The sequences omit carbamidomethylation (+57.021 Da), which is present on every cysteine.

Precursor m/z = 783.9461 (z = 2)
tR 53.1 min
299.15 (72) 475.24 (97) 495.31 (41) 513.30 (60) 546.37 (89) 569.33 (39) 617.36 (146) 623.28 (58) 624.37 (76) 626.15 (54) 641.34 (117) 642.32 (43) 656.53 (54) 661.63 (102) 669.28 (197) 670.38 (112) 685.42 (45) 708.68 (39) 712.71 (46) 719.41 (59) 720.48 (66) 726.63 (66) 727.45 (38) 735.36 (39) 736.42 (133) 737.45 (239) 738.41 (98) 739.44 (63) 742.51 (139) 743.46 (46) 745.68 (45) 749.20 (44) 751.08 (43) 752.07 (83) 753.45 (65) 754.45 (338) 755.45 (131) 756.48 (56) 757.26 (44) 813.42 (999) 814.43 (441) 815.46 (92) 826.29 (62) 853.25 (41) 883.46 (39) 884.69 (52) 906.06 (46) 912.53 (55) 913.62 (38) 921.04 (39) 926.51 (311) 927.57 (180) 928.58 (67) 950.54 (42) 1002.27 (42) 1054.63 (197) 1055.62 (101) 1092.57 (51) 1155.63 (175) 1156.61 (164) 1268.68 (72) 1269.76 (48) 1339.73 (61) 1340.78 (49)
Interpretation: NIALTQLPVAAAQEK (high)
Modified residues: none; Formula: C69H119N19O22; Intensity explained: 66%; Cleavages seen: 9 of 14; Species: Trypanosoma cruzi
Peaks accounted for:
813.42 y(8)
814.43 y(8)+i
754.45 b(7)
926.51 y(9)
737.45 b(7)-NH3
1054.63 y(10)
927.57 y(9)+i
1155.63 y(11)
617.36 y(6)
736.42 b(7)-H2O
755.45 b(7)+i
641.34 b(6)
1055.62 y(10)+i
738.41 b(7)-NH3+i
475.24 y(4)
546.37 y(5)
624.37 b(6)-NH3
1268.68 y(12)
299.15 b(3)
1339.73 y(13)
513.30 b(5)
623.28 b(6)-H2O
1092.57 b(11)
1340.78 y(13)+i
1269.76 y(12)+i
642.32 b(6)+i
950.54 b(9)
495.31 b(5)-H2O

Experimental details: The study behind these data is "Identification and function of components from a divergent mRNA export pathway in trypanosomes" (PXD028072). Source organism: Trypanosoma cruzi Dm28c. The sample: strain: Dm28c; genotype: wild type. The digestion used trypsin. Instrument for these spectra: LTQ Orbitrap XL ETD. Fragment m/z values are accurate only to about 0.5.